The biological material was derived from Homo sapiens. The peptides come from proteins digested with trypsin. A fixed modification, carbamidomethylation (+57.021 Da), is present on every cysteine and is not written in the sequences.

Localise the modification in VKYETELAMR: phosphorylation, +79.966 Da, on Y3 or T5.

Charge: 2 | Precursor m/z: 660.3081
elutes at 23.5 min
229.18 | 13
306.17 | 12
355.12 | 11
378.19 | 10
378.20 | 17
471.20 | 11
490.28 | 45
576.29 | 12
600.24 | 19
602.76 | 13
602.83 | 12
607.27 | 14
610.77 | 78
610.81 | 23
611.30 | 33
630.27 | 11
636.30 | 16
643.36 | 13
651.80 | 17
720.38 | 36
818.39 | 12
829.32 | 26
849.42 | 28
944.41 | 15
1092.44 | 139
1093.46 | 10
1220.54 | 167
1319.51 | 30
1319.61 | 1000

b4 at 600.24, y6 at 720.38 and y7 at 849.42: consistent with Y3, not with T5. The modification sits at Y3, so the peptide is VKY[Phospho]ETELAMR.

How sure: almost certain, 99%
Identified fragments:
- 490.28: y4
- 720.38: y6 +TE
- 849.42: y7 +E
- 1092.44: y8 +Y[Phospho]
- 1220.54: y9 +K
- 610.77: y9^2+
- 471.20: b3 +VKY[Phospho]
- 600.24: b4 +E
- 651.80: p-NH3^2+
- 1319.61: p